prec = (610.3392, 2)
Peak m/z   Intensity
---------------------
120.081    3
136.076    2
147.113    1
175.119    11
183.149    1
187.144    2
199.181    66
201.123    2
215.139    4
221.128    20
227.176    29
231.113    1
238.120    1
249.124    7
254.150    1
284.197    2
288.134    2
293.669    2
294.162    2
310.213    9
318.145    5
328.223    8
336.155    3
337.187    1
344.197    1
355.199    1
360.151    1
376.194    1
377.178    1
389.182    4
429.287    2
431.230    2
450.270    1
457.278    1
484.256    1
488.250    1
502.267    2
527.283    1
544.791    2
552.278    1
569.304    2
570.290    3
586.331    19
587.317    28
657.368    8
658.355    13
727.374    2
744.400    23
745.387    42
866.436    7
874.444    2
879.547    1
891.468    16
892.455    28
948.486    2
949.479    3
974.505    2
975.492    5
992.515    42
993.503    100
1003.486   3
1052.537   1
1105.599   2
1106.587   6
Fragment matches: y1 = 175.119, y3 = 377.178, y5 = 587.317, y5++ = 294.162, y6 = 658.355, y7 = 745.387, y8 = 892.455, y9 = 993.503, y10 = 1106.587, b2 = 227.176, b3 = 328.223, y3-NH3 = 360.151, y5-H2O = 569.304, y5-NH3 = 570.290, y7-H2O = 727.374, y8-H2O = 874.444, y9-H2O = 975.492, y9-H2O++ = 488.250, y10-H2O++ = 544.791, b3-H2O = 310.213, b4-H2O = 457.278, a2 = 199.181, int(IT-CO) = 187.144, int(IS) = 201.123, int(IT) = 215.139, int(TF-CO) = 221.128, int(TF-H2O) = 231.113, int(TF) = 249.124, int(TFS-H2O) = 318.145, int(TFS) = 336.155, imm. F = 120.081
Candidate: IITFSAPISN(+0.98)R - 0.95
Modifications: deamidation on N10 | Precursor mass error: +2.5 ppm | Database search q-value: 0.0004 | Protein match: Putative tail fiber protein gp53-like C-terminal domain-containing protein (Fjoh_2057, A5FI81) | Organism: Flavobacterium johnsoniae | Precursor neutral mass: 1218.664 Da | Order not shown by the fragments: P7-I8, S9-N10

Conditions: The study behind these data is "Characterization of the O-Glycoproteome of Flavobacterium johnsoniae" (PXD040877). The sample comes from Flavobacterium johnsoniae UW101. Sample details: strain: UW101; extract: SDS-PAGE gel bands, trypsin digest. The peptides come from proteins digested with trypsin. Measurements were performed with Orbitrap Fusion Lumos as the instrument.